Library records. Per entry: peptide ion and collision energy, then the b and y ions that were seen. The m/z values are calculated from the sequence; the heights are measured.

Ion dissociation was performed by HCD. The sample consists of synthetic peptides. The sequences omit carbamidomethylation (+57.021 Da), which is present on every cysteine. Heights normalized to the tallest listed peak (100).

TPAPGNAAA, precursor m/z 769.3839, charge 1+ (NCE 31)
199.108 9 b2
270.145 6 b3
367.198 3 b4
424.219 3 b5
500.246 100 y6
538.262 6 b6
571.283 12 y7
609.299 11 b7
668.336 7 y8
680.336 9 b8

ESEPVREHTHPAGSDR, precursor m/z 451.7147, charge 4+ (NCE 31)
175.119 20 y1
217.082 4 b2
290.146 2 y2
301.648 92 y6(2+)
370.178 8 y7(2+)
377.178 3 y3
421.538 7 y11(3+)
434.199 59 y4
454.560 10 y12(3+)
486.911 79 y13(3+)
489.231 4 y9(2+)
505.237 56 y5
529.926 9 y14(3+)
558.936 12 y15(3+)
602.289 100 y6
681.337 1 y12(2+)
729.863 3 y13(2+)
739.348 3 y7

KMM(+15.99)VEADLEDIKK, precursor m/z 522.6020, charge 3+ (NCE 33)
147.113 22 y1
194.650 5 y3(2+)
204.093 2 b3(2+)
252.163 6 y4(2+)
260.143 4 b2
275.208 40 y2
316.684 4 y5(2+)
318.148 10 b5(2+)
353.667 3 b6(2+)
373.226 35 y6(2+)
388.292 29 y3
407.178 17 b3
411.180 6 b7(2+)
430.740 13 y7(2+)
466.258 10 y8(2+)
503.319 65 y4
506.247 51 b4
530.780 2 y9(2+)
580.314 3 y10(2+)
632.361 100 y5
635.289 44 b5
653.832 5 y11(2+)
706.326 24 b6
710.347 2 b12(2+)
719.352 8 y12(2+)
745.445 37 y6
821.353 95 b7
860.472 31 y7
931.509 20 y8
934.437 12 b8
1060.552 6 y9
1159.620 3 y10
1178.507 5 b10

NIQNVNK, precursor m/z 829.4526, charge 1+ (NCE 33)
147.113 25 y1
228.134 57 b2
261.156 66 y2
356.193 85 b3
360.224 37 y3
470.236 100 b4
474.267 61 y4
569.304 99 b5
602.326 51 y5

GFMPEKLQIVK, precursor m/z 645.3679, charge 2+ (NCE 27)
147.113 13 y1
205.097 24 b2
246.181 12 y2
336.138 9 b3
359.265 3 y3
466.239 4 b8(2+)
477.803 100 y8(2+)
487.324 4 y4
543.323 48 y9(2+)
600.408 5 y5
616.857 2 y10(2+)
728.503 7 y6
803.412 3 b7
857.545 7 y7
931.471 10 b8
954.598 95 y8
1044.555 13 b9
1085.639 8 y9
1143.623 8 b10

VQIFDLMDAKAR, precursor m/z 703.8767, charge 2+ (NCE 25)
228.134 100 b2
246.156 6 y2
341.218 39 b3
445.288 17 y4
533.771 11 y9(2+)
560.315 17 y5
590.313 56 y10(2+)
603.314 11 b5
654.342 28 y11(2+)
691.356 28 y6
716.398 6 b6
804.440 28 y7
919.467 44 y8
1066.535 83 y9
1179.619 78 y10

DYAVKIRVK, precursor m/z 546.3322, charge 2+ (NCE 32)
147.113 26 y1
246.181 3 y2
279.098 69 b2
322.234 12 y5(2+)
350.135 66 b3
371.769 15 y6(2+)
402.282 12 y3
407.287 41 y7(2+)
423.745 6 b7(2+)
449.203 6 b4
473.279 3 b8(2+)
488.819 36 y8(2+)
515.366 55 y4
643.461 100 y5
690.382 3 b6
742.530 72 y6
813.567 61 y7
846.483 5 b7
945.552 3 b8

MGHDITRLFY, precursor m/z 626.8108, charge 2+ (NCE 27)
182.081 4 y1
326.128 18 b3
329.150 6 y2
406.198 7 b7(2+)
441.155 13 b4
442.234 5 y3
462.740 18 b8(2+)
532.780 100 y8(2+)
536.274 38 b9(2+)
554.239 7 b5
561.291 27 y9(2+)
598.335 5 y4
655.287 2 b6
699.382 16 y5
811.388 3 b7
812.466 17 y6
924.472 6 b8
927.493 35 y7
1064.552 2 y8
1071.540 3 b9
1121.574 4 y9

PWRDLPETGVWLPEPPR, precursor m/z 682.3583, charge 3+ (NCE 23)
272.172 4 y2
298.164 24 y5(2+)
354.706 5 y6(2+)
369.224 11 y3
447.745 4 y7(2+)
498.251 4 b8(2+)
526.762 18 b9(2+)
555.267 1 b4
576.296 23 b10(2+)
595.320 100 y5
668.352 5 b5
669.336 46 b11(2+)
689.362 1 y12(2+)
708.404 15 y6
725.878 33 b12(2+)
838.925 2 b14(2+)
894.483 23 y7
993.552 1 y8
995.495 2 b8
1050.573 1 y9
1052.516 7 b9
1151.584 20 b10
1337.664 5 b11
1450.748 5 b12